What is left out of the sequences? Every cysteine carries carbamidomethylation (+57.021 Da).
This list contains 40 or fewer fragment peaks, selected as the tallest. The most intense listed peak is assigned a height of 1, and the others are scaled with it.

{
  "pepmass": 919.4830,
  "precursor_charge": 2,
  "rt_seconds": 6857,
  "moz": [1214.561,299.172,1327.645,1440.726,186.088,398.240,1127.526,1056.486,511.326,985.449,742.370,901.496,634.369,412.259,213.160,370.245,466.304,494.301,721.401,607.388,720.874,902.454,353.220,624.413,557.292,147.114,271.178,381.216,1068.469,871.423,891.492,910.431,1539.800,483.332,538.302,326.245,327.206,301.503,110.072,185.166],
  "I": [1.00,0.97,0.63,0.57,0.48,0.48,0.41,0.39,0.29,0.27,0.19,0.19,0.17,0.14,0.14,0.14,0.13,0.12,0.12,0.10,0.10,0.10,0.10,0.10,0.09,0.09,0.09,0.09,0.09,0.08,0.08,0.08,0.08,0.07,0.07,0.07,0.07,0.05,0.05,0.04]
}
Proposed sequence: ANLVLLSAANEGQCHLK (0.99)
Formula: C78H132N24O25S; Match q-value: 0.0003; Precursor neutral mass: 1836.951 Da; Order not fixed by the main ion series: A1-N2, G12-Q13, C14-L16
Assignments: 1214.561 is y11; 299.172 is b3; 1327.645 is y12; 1440.726 is y13; 186.088 is b2; 398.240 is b4; 1127.526 is y10; 1056.486 is y9; 511.326 is b5; 985.449 is y8; 742.370 is y6; 213.160 is int(LV); 370.245 is a4; 494.301 is b5-NH3; 607.388 is b6-NH3; 720.874 is y13^2+; 624.413 is b6; 557.292 is y4; 147.114 is y1; 271.178 is a3; 381.216 is b4-NH3; 871.423 is y7; 1539.800 is y14; 483.332 is a5; 326.245 is int(LVL); 327.206 is int(NLV); 110.072 is immonium H; 185.166 is int(LV-CO)

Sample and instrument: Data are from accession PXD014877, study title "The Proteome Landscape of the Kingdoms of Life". Sample conditions: organism: Gallus gallus; fraction: high-pH fraction 7. Digest: trypsin. Instrument used: Q Exactive. Fragmentation used: HCD.